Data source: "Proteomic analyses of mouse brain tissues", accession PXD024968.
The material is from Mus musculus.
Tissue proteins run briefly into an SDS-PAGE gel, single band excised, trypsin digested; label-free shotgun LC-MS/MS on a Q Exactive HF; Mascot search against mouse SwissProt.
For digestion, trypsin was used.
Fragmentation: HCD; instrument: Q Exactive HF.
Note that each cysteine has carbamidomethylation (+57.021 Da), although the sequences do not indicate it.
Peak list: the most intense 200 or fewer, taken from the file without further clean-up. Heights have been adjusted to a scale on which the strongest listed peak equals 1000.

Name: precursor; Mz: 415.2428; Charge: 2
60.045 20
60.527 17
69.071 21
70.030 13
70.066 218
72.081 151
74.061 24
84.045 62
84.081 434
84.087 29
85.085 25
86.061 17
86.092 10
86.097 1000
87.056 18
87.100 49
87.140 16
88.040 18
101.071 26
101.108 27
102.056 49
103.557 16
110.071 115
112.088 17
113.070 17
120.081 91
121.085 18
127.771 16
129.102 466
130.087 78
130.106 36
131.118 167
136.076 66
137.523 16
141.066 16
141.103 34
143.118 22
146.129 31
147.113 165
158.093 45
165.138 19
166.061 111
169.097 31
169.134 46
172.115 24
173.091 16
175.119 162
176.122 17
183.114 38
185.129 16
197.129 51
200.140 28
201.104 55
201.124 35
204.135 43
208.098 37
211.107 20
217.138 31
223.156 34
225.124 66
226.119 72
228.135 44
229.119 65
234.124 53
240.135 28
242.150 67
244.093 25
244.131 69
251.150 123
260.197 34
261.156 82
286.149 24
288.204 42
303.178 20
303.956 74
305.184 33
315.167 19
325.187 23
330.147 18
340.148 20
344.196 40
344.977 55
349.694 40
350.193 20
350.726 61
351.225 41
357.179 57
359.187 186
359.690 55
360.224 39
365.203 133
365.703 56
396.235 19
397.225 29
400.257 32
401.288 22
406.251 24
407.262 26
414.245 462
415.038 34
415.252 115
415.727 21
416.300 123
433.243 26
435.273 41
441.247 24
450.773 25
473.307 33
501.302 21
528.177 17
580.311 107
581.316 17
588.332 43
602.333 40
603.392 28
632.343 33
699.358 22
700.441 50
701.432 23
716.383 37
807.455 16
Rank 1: LQELQAK
Confidence: 0.45
Alternatives: anything else 0.55
Peak annotations: {"86.097": "imm(L/I)", "129.102": "y1-H2O", "84.081": "imm(K-NH3)", "147.113": "y1", "130.087": "y1-NH3", "242.150": "b2", "225.124": "b2-NH3", "84.045": "imm(E-H2O)", "102.056": "imm(E)", "87.100": "imm(L/I) isotope", "588.332": "y5", "349.694": "y6-H2O++", "716.383": "y6", "130.106": "y1-H2O isotope", "201.124": "y2-NH3", "200.140": "y2-H2O", "101.108": "imm(K)", "101.071": "imm(Q)", "85.085": "imm(K-NH3) isotope", "699.358": "y6-NH3", "350.193": "y6-H2O++ isotope"}